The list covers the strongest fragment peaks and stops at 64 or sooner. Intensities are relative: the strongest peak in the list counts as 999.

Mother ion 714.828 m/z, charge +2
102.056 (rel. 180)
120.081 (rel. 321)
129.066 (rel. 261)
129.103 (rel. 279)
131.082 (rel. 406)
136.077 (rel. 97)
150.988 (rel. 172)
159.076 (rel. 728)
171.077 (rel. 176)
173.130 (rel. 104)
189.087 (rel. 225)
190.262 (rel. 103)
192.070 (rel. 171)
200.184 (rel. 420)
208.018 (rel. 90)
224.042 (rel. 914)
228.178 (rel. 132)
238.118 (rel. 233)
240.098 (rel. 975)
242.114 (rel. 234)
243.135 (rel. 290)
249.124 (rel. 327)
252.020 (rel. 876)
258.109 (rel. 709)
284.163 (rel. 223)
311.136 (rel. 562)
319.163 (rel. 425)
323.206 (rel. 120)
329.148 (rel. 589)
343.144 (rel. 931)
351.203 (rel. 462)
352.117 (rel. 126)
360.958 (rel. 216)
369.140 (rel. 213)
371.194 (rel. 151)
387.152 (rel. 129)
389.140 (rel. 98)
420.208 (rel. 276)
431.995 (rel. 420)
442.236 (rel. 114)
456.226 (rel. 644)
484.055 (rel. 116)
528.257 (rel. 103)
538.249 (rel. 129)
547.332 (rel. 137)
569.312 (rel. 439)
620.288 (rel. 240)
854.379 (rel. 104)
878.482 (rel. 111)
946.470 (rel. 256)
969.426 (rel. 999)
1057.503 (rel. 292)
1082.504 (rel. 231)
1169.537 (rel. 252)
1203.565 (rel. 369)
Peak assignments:
E immonium 102.056
y1-H2O 129.103
a2 131.082
Y immonium 136.077
b2 159.076
b3-H2O 242.114
y3 319.163
b4-H2O 329.148
y4 420.208
b5-H2O 442.236
y6 620.288
y8 854.379
y9 969.426
y10 1082.504
y11 1169.537
Sequences that fit: {"SATSIDAYAETN[Deamidated]GK": "90%"}
Intensity explained: 29%
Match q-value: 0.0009
Protein match: Cell wall-binding protein YqgA (yqgA, P54484)
Organism: Bacillus subtilis
Residues whose order the peaks leave open: S1-A2, A7-Y8, A9-E10, N12-K14

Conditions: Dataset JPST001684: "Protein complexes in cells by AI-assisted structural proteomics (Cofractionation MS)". Sample: Bacillus subtilis subsp. subtilis str. 168. Recorded for this sample: strain: 168. The sample was digested using trypsin. Data acquired on Q Exactive.